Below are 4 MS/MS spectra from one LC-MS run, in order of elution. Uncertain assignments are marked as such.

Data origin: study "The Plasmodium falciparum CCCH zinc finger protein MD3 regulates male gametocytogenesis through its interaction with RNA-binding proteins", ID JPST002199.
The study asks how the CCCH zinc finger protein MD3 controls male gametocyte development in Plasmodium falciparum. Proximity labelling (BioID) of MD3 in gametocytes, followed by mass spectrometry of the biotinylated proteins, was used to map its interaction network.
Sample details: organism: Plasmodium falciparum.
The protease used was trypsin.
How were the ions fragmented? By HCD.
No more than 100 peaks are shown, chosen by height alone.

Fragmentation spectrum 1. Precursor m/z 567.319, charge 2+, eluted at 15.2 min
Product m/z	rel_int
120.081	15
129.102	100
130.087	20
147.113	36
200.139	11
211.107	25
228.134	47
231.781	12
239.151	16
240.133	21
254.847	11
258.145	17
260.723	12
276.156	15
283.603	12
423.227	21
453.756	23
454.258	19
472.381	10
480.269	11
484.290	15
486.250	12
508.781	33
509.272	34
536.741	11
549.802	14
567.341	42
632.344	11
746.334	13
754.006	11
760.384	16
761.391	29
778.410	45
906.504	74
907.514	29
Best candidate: VQKQQVFEK
Reliability: 95%
PTMs: none
Measured neutral mass: 1132.623 Da
What each peak is:
147.113	y1
276.156	y2
423.227	y3
778.410	y6
906.504	y7
453.756	y7 2+
228.134	b2
484.290	b4
129.102	y1-H2O
130.087	y1-NH3
258.145	y2-H2O
632.344	y5-H2O
508.781	y8-H2O 2+
509.272	y8-NH3 2+
211.107	b2-NH3
200.139	a2
120.081	immonium F
454.258	y7 2+ isotope
907.514	y7 isotope

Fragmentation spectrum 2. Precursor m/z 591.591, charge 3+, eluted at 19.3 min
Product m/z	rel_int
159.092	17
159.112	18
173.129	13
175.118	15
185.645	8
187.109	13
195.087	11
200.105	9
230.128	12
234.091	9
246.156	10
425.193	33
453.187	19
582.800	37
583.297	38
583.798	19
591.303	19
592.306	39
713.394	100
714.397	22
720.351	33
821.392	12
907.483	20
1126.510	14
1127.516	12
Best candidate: TC[+57.0215]QAWSSMTPHSHSR
Reliability: 85%
Other candidates: another sequence or form, probability 15%
PTMs: carbamidomethylation on C2
Measured neutral mass: 1771.751 Da
What each peak is:
175.118	y1
200.105	y3 2+
720.351	y6
821.392	y7
1126.510	y10
234.091	a2
159.092	immonium W
1127.516	y10 isotope

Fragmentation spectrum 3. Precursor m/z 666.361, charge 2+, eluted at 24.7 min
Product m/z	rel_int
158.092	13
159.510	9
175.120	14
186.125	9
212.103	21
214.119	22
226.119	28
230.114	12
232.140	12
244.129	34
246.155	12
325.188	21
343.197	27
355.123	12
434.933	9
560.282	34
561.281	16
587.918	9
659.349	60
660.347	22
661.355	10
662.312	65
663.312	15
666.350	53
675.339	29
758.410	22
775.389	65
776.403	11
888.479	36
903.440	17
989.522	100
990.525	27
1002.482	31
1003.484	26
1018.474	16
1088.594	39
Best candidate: no confident match
Measured neutral mass: 1330.707 Da

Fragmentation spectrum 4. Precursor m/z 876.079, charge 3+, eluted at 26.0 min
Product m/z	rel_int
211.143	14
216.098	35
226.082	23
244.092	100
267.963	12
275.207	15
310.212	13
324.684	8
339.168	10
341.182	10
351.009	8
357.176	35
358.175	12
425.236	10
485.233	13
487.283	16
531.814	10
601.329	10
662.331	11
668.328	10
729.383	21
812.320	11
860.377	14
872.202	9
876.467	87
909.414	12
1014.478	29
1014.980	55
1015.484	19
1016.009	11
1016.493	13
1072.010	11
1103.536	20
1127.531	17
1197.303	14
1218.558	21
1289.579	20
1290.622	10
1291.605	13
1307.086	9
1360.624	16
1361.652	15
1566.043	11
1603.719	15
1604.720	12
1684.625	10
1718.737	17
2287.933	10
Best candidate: NEIQNPLVDNEAADSTADQNPDKK
Reliability: 99%
PTMs: none
Measured neutral mass: 2625.215 Da
What each peak is:
275.207	y2
487.283	y4
601.329	y5
729.383	y6
1103.536	y10
1218.558	y11
1289.579	y12
1360.624	y13
1603.719	y15
1718.737	y16
909.414	y17 2+
1014.478	y19 2+
244.092	b2
357.176	b3
485.233	b4
226.082	b2-H2O
339.168	b3-H2O
216.098	a2
211.143	internal PL
310.212	internal PLV
341.182	internal PDK
425.236	internal PLVD
668.328	internal PLVDNE
1014.980	y19 2+ isotope
1015.484	y19 2+ 2nd isotope
1604.720	y15 isotope